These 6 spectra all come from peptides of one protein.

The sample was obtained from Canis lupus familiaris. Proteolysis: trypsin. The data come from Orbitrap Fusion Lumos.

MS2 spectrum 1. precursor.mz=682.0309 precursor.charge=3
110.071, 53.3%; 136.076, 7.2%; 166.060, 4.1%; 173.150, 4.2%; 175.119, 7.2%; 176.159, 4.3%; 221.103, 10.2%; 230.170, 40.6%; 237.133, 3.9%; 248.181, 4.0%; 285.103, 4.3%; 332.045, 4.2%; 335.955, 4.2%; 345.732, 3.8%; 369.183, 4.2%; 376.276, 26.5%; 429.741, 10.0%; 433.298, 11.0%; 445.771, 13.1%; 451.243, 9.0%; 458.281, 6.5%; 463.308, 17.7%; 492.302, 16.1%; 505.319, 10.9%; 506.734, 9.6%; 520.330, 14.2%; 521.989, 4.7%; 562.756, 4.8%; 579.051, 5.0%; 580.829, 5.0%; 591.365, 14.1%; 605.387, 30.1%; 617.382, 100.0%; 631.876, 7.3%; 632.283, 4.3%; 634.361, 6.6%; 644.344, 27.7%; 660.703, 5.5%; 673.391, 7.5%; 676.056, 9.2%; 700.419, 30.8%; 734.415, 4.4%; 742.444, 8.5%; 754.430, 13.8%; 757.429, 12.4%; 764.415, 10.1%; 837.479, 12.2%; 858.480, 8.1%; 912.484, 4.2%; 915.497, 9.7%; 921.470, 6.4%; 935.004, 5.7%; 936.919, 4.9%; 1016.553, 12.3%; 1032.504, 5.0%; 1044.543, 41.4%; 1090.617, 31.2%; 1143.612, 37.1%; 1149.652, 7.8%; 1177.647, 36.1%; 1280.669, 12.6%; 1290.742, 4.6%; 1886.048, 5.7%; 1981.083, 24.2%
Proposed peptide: (+229.16)-K(+100.02)GEITGEVHM(+15.99)PSGK(+229.16)
Confidence: 90%
Runners-up: none in contention
Ions assigned:
110.071, 53.3% (imm(H)); 136.076, 7.2% (?); 166.060, 4.1% (?); 173.150, 4.2% (?); 175.119, 7.2% (?); 176.159, 4.3% (?); 221.103, 10.2% (?); 230.170, 40.6% (cleaved tag); 237.133, 3.9% (int. VH); 248.181, 4.0% (?); 285.103, 4.3% (int. HM(+15.99)); 332.045, 4.2% (?); 335.955, 4.2% (?); 345.732, 3.8% (?); 369.183, 4.2% (?); 376.276, 26.5% (y1+); 429.741, 10.0% (b5++); 433.298, 11.0% (y2+); 445.771, 13.1% (?); 451.243, 9.0% (y6++); 458.281, 6.5% (b1+); 463.308, 17.7% (?); 492.302, 16.1% (?); 505.319, 10.9% (?); 506.734, 9.6% (?); 520.330, 14.2% (y3+); 521.989, 4.7% (?); 562.756, 4.8% (?); 579.051, 5.0% (?); 580.829, 5.0% (?); 591.365, 14.1% (?); 605.387, 30.1% (?); 617.382, 100.0% (y4+); 631.876, 7.3% (?); 632.283, 4.3% (?); 634.361, 6.6% (?); 644.344, 27.7% (b3+); 660.703, 5.5% (precursor-CH4SO+++); 673.391, 7.5% (?); 676.056, 9.2% (?); 700.419, 30.8% (y5-CH4SO+); 734.415, 4.4% (?); 742.444, 8.5% (?); 754.430, 13.8% (?); 757.429, 12.4% (b4+); 764.415, 10.1% (y5+); 837.479, 12.2% (y6-CH4SO+); 858.480, 8.1% (b5+); 912.484, 4.2% (?); 915.497, 9.7% (b6+); 921.470, 6.4% (?); 935.004, 5.7% (?); 936.919, 4.9% (?); 1016.553, 12.3% (a7+); 1032.504, 5.0% (?); 1044.543, 41.4% (b7+); 1090.617, 31.2% (?); 1143.612, 37.1% (b8+); 1149.652, 7.8% (?); 1177.647, 36.1% (?); 1280.669, 12.6% (b9+); 1290.742, 4.6% (?); 1886.048, 5.7% (?); 1981.083, 24.2% (?)

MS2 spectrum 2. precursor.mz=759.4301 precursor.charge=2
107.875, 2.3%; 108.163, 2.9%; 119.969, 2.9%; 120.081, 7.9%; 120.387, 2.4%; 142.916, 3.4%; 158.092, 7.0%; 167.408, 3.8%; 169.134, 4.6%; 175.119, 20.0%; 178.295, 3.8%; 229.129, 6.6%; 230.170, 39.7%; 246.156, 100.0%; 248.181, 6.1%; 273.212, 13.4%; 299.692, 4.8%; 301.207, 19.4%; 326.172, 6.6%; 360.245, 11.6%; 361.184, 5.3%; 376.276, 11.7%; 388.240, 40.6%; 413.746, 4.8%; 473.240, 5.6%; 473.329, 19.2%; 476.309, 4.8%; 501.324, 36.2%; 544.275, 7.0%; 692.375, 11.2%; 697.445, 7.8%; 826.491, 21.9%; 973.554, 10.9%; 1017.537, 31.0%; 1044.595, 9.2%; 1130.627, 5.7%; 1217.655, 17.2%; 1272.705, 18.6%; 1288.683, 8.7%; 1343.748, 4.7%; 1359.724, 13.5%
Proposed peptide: (+229.16)-ASLPVEFAIDAR
Confidence: 99%
Runners-up: none in contention
Ions assigned:
107.875, 2.3% (?); 108.163, 2.9% (?); 119.969, 2.9% (?); 120.081, 7.9% (imm(F)); 120.387, 2.4% (?); 142.916, 3.4% (?); 158.092, 7.0% (y1-NH3+); 167.408, 3.8% (?); 169.134, 4.6% (?); 175.119, 20.0% (y1+); 178.295, 3.8% (?); 229.129, 6.6% (y2-NH3+); 230.170, 39.7% (cleaved tag); 246.156, 100.0% (y2+); 248.181, 6.1% (?); 273.212, 13.4% (a1+); 299.692, 4.8% (?); 301.207, 19.4% (b1+); 326.172, 6.6% (int. PVE); 360.245, 11.6% (a2+); 361.184, 5.3% (y3+); 376.276, 11.7% (?); 388.240, 40.6% (b2+); 413.746, 4.8% (?); 473.240, 5.6% (int. PVEF); 473.329, 19.2% (a3+); 476.309, 4.8% (?); 501.324, 36.2% (b3+); 544.275, 7.0% (int. PVEFA); 692.375, 11.2% (y6+); 697.445, 7.8% (b5+); 826.491, 21.9% (b6+); 973.554, 10.9% (b7+); 1017.537, 31.0% (y9+); 1044.595, 9.2% (b8+); 1130.627, 5.7% (y10+); 1217.655, 17.2% (y11+); 1272.705, 18.6% (b10+); 1288.683, 8.7% (?); 1343.748, 4.7% (b11+); 1359.724, 13.5% (?)

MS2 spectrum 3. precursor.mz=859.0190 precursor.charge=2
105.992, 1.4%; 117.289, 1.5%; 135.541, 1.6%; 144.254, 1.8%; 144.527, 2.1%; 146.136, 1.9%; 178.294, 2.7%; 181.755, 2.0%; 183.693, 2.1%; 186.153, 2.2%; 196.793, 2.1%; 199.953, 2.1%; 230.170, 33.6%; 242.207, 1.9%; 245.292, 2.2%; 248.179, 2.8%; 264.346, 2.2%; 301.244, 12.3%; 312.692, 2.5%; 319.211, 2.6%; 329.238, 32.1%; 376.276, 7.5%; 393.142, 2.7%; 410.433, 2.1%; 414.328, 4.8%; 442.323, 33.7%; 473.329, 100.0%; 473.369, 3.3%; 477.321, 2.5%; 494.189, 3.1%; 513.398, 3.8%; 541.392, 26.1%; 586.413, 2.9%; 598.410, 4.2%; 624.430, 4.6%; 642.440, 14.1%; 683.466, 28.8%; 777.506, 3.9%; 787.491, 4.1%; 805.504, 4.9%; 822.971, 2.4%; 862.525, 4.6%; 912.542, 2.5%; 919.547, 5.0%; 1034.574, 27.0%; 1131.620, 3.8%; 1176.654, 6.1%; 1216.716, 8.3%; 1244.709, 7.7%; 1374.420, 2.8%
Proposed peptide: (+229.16)-VLVTYGGDPIPK(+229.16)
Confidence: 99%
Runners-up: none in contention
Ions assigned:
105.992, 1.4% (?); 117.289, 1.5% (?); 135.541, 1.6% (?); 144.254, 1.8% (?); 144.527, 2.1% (?); 146.136, 1.9% (?); 178.294, 2.7% (?); 181.755, 2.0% (?); 183.693, 2.1% (?); 186.153, 2.2% (?); 196.793, 2.1% (?); 199.953, 2.1% (?); 230.170, 33.6% (cleaved tag); 242.207, 1.9% (?); 245.292, 2.2% (?); 248.179, 2.8% (?); 264.346, 2.2% (?); 301.244, 12.3% (a1+); 312.692, 2.5% (?); 319.211, 2.6% (?); 329.238, 32.1% (b1+); 376.276, 7.5% (y1+); 393.142, 2.7% (int. YGGD); 410.433, 2.1% (?); 414.328, 4.8% (a2+); 442.323, 33.7% (b2+); 473.329, 100.0% (y2+); 473.369, 3.3% (?); 477.321, 2.5% (?); 494.189, 3.1% (?); 513.398, 3.8% (a3+); 541.392, 26.1% (b3+); 586.413, 2.9% (y3+); 598.410, 4.2% (?); 624.430, 4.6% (b4-H2O+); 642.440, 14.1% (b4+); 683.466, 28.8% (y4+); 777.506, 3.9% (a5+); 787.491, 4.1% (b5-H2O+); 805.504, 4.9% (b5+); 822.971, 2.4% (?); 862.525, 4.6% (b6+); 912.542, 2.5% (y7+); 919.547, 5.0% (b7+); 1034.574, 27.0% (b8+); 1131.620, 3.8% (b9+); 1176.654, 6.1% (y9+); 1216.716, 8.3% (a10+); 1244.709, 7.7% (b10+); 1374.420, 2.8% (?)

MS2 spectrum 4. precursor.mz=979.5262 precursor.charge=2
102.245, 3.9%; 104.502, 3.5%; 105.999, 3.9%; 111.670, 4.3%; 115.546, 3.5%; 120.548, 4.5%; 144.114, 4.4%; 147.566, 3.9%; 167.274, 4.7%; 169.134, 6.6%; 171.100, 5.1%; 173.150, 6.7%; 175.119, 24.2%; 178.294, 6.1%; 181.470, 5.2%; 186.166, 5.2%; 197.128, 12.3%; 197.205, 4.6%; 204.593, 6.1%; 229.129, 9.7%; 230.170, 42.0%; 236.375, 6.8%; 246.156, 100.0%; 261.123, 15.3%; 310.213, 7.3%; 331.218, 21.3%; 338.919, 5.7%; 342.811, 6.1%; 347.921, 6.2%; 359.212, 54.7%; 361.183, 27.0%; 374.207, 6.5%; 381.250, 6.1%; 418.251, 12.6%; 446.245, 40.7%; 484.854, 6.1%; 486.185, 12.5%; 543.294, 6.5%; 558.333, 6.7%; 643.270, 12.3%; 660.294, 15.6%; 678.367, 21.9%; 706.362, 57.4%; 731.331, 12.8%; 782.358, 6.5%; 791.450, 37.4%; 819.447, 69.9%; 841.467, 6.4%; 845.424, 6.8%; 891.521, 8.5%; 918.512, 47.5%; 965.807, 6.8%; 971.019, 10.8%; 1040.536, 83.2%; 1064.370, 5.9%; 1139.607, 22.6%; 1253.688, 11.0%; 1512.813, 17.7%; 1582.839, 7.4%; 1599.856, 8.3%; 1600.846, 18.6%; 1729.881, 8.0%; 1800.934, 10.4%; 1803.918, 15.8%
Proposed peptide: (+229.16)-ESPYLVPVIAPSDDAR
Confidence: 99%
Runners-up: none in contention
Ions assigned:
102.245, 3.9% (?); 104.502, 3.5% (?); 105.999, 3.9% (?); 111.670, 4.3% (?); 115.546, 3.5% (?); 120.548, 4.5% (?); 144.114, 4.4% (?); 147.566, 3.9% (?); 167.274, 4.7% (?); 169.134, 6.6% (int. VP-CO); 171.100, 5.1% (?); 173.150, 6.7% (?); 175.119, 24.2% (y1+); 178.294, 6.1% (?); 181.470, 5.2% (?); 186.166, 5.2% (?); 197.128, 12.3% (int. VP); 197.205, 4.6% (?); 204.593, 6.1% (?); 229.129, 9.7% (y2-NH3+); 230.170, 42.0% (cleaved tag); 236.375, 6.8% (?); 246.156, 100.0% (y2+); 261.123, 15.3% (int. PY); 310.213, 7.3% (int. LVP); 331.218, 21.3% (a1+); 338.919, 5.7% (?); 342.811, 6.1% (?); 347.921, 6.2% (?); 359.212, 54.7% (b1+); 361.183, 27.0% (y3+); 374.207, 6.5% (int. PYL); 381.250, 6.1% (int. PVIA); 418.251, 12.6% (a2+); 446.245, 40.7% (b2+); 484.854, 6.1% (?); 486.185, 12.5% (int. PSDDA); 543.294, 6.5% (b3+); 558.333, 6.7% (?); 643.270, 12.3% (y6-NH3+); 660.294, 15.6% (y6+); 678.367, 21.9% (a4+); 706.362, 57.4% (b4+); 731.331, 12.8% (y7+); 782.358, 6.5% (?); 791.450, 37.4% (a5+); 819.447, 69.9% (b5+); 841.467, 6.4% (?); 845.424, 6.8% (?); 891.521, 8.5% (?); 918.512, 47.5% (b6+); 965.807, 6.8% (?); 971.019, 10.8% (precursor-NH3++); 1040.536, 83.2% (y10+); 1064.370, 5.9% (?); 1139.607, 22.6% (y11+); 1253.688, 11.0% (?); 1512.813, 17.7% (y14+); 1582.839, 7.4% (?); 1599.856, 8.3% (?); 1600.846, 18.6% (?); 1729.881, 8.0% (?); 1800.934, 10.4% (?); 1803.918, 15.8% (?)

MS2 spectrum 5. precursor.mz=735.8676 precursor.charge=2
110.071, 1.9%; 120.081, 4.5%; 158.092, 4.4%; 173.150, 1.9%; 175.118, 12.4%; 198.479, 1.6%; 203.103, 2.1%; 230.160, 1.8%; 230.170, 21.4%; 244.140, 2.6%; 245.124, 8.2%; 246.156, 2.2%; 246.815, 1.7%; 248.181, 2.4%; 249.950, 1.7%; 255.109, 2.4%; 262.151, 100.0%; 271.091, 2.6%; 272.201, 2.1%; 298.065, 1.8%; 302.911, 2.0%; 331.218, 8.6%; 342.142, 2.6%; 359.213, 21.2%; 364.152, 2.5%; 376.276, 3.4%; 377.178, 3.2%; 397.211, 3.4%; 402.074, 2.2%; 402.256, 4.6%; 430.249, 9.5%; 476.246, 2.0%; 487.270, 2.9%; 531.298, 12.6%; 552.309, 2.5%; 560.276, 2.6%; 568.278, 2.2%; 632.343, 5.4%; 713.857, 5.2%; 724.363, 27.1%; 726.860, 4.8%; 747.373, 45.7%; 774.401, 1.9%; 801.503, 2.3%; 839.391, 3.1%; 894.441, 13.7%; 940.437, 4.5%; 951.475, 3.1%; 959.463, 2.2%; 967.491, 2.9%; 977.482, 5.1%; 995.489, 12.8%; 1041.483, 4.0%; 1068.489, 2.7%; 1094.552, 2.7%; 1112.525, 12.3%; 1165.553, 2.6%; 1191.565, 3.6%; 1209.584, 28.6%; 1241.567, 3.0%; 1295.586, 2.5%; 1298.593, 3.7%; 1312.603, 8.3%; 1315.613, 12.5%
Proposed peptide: (+229.16)-EATTDFTVDSR
Confidence: 99%
Runners-up: none in contention
Ions assigned:
110.071, 1.9% (?); 120.081, 4.5% (imm(F)); 158.092, 4.4% (y1-NH3+); 173.150, 1.9% (?); 175.118, 12.4% (y1+); 198.479, 1.6% (?); 203.103, 2.1% (int. TT); 230.160, 1.8% (?); 230.170, 21.4% (cleaved tag); 244.140, 2.6% (y2-H2O+); 245.124, 8.2% (y2-NH3+); 246.156, 2.2% (?); 246.815, 1.7% (?); 248.181, 2.4% (?); 249.950, 1.7% (?); 255.109, 2.4% (?); 262.151, 100.0% (y2+); 271.091, 2.6% (?); 272.201, 2.1% (?); 298.065, 1.8% (?); 302.911, 2.0% (?); 331.218, 8.6% (a1+); 342.142, 2.6% (?); 359.213, 21.2% (b1+); 364.152, 2.5% (int. TDF); 376.276, 3.4% (?); 377.178, 3.2% (y3+); 397.211, 3.4% (?); 402.074, 2.2% (?); 402.256, 4.6% (a2+); 430.249, 9.5% (b2+); 476.246, 2.0% (y4+); 487.270, 2.9% (?); 531.298, 12.6% (b3+); 552.309, 2.5% (?); 560.276, 2.6% (?); 568.278, 2.2% (?); 632.343, 5.4% (b4+); 713.857, 5.2% (?); 724.363, 27.1% (y6+); 726.860, 4.8% (precursor-H2O++); 747.373, 45.7% (b5+); 774.401, 1.9% (?); 801.503, 2.3% (?); 839.391, 3.1% (y7+); 894.441, 13.7% (b6+); 940.437, 4.5% (y8+); 951.475, 3.1% (?); 959.463, 2.2% (?); 967.491, 2.9% (a7+); 977.482, 5.1% (b7-H2O+); 995.489, 12.8% (b7+); 1041.483, 4.0% (y9+); 1068.489, 2.7% (?); 1094.552, 2.7% (b8+); 1112.525, 12.3% (y10+); 1165.553, 2.6% (?); 1191.565, 3.6% (b9-H2O+); 1209.584, 28.6% (b9+); 1241.567, 3.0% (?); 1295.586, 2.5% (?); 1298.593, 3.7% (?); 1312.603, 8.3% (?); 1315.613, 12.5% (?)

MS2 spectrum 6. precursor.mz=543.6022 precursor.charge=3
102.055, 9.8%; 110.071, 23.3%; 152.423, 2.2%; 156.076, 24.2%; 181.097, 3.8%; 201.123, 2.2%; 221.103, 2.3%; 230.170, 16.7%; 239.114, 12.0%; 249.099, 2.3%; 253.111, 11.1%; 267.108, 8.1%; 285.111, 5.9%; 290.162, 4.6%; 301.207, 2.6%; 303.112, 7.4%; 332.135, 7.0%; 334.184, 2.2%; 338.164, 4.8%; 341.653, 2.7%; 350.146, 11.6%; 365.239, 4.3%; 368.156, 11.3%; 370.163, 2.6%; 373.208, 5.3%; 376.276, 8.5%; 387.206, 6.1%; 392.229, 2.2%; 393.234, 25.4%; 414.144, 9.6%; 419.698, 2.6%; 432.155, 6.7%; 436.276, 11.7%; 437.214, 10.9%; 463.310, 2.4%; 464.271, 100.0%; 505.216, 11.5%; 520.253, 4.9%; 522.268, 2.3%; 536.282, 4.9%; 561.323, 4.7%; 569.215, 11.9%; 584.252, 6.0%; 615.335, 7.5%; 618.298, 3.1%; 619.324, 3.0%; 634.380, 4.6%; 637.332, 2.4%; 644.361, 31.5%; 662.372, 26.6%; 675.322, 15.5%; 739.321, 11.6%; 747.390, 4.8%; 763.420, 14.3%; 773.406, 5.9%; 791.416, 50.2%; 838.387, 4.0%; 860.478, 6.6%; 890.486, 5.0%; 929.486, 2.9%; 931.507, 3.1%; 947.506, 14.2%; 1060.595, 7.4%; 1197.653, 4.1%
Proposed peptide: (+229.16)-YAPTEVGLHEM(+15.99)H
Confidence: 99%
Runners-up: none in contention
Ions assigned:
102.055, 9.8% (imm(E)); 110.071, 23.3% (imm(H)); 152.423, 2.2% (?); 156.076, 24.2% (y1+); 181.097, 3.8% (?); 201.123, 2.2% (?); 221.103, 2.3% (?); 230.170, 16.7% (cleaved tag); 239.114, 12.0% (y2-CH4SO+); 249.099, 2.3% (int. HE-H2O); 253.111, 11.1% (y4-CH4SO++); 267.108, 8.1% (int. HE); 285.111, 5.9% (y4++); 290.162, 4.6% (?); 301.207, 2.6% (?); 303.112, 7.4% (y2+); 332.135, 7.0% (?); 334.184, 2.2% (?); 338.164, 4.8% (y6-CH4SO++); 341.653, 2.7% (y5++); 350.146, 11.6% (?); 365.239, 4.3% (a1+); 368.156, 11.3% (y3-CH4SO+); 370.163, 2.6% (y6++); 373.208, 5.3% (?); 376.276, 8.5% (?); 387.206, 6.1% (?); 392.229, 2.2% (?); 393.234, 25.4% (b1+); 414.144, 9.6% (y3-H2O+); 419.698, 2.6% (y7++); 432.155, 6.7% (y3+); 436.276, 11.7% (a2+); 437.214, 10.9% (int. GLHE); 463.310, 2.4% (?); 464.271, 100.0% (b2+); 505.216, 11.5% (y4-CH4SO+); 520.253, 4.9% (?); 522.268, 2.3% (precursor-CH4SO+++); 536.282, 4.9% (?); 561.323, 4.7% (b3+); 569.215, 11.9% (y4+); 584.252, 6.0% (?); 615.335, 7.5% (?); 618.298, 3.1% (y5-CH4SO+); 619.324, 3.0% (?); 634.380, 4.6% (a4+); 637.332, 2.4% (?); 644.361, 31.5% (b4-H2O+); 662.372, 26.6% (b4+); 675.322, 15.5% (y6-CH4SO+); 739.321, 11.6% (y6+); 747.390, 4.8% (?); 763.420, 14.3% (a5+); 773.406, 5.9% (b5-H2O+); 791.416, 50.2% (b5+); 838.387, 4.0% (y7+); 860.478, 6.6% (?); 890.486, 5.0% (b6+); 929.486, 2.9% (b7-H2O+); 931.507, 3.1% (?); 947.506, 14.2% (b7+); 1060.595, 7.4% (b8+); 1197.653, 4.1% (b9+)

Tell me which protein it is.
Filamin B (FLNB, A0A8C0PEU4).